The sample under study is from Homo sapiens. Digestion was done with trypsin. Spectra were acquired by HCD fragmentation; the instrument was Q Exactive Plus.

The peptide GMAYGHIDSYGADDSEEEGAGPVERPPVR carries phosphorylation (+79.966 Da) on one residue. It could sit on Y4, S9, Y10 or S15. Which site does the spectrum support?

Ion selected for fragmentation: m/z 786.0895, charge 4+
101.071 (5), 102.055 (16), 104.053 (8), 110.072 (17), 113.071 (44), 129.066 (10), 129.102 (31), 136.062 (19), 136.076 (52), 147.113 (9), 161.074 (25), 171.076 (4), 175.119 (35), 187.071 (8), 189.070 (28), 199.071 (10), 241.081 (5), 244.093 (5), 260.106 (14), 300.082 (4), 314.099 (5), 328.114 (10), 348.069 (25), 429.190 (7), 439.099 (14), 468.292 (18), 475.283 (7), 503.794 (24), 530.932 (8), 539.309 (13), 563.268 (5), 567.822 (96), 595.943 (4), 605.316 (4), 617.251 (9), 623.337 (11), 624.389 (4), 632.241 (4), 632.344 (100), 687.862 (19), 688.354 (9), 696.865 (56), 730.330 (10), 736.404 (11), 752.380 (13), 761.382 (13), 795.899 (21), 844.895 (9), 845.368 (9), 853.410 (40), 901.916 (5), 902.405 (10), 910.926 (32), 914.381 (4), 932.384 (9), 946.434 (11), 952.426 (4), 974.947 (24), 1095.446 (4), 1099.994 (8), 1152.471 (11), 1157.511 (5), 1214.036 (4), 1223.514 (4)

S15, not Y10, is consistent with y15^2 at 844.895, y16^2 at 902.405 and b11 at 1152.471. What is seen for y16^2 at 902.405, b9 at 932.384 and b11 at 1152.471 fits S15 and does not fit S9. ion(s): b7 at 730.330, y16^2 at 902.405 and b11 at 1152.471 | fits: S15 | does not fit: Y4. The modification sits at S15, so the peptide is GMAYGHIDSYGADDS[+79.9663]EEEGAGPVERPPVR.

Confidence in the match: high, 99%
Assignments:
ion	m/z
y1	175.119
y4	468.292
y5	624.389
y8^2	475.283
y9^2	503.794
y10^2	539.309
y11^2	567.822
y12^2	632.344
y13^2	696.865
y14^2	761.382
y15^2	844.895
y16^2	902.405
b2	189.070
b3	260.106
b6	617.251
b7	730.330
b8	845.368
b9	932.384
b10	1095.446
b11	1152.471
b12	1223.514
y6-17	736.404
y12-18^2	623.337
y13-18^2	687.862
y13-17^2	688.354
y14-18^2	752.380
y15-98^2	795.899
y16-98^2	853.410
y17-98^2	910.926
y18-98^2	946.434
y19-98^2	974.947
y21-98^2	1099.994
y22-98^2	1157.511
b9-18	914.381
a2	161.074
GA-28 internal	101.071
GA internal	129.066
AD internal	187.071
GAD internal	244.093
AYGH internal	429.190
imm(E)	102.055
imm(M)	104.053
imm(H)	110.072
imm(Y)	136.076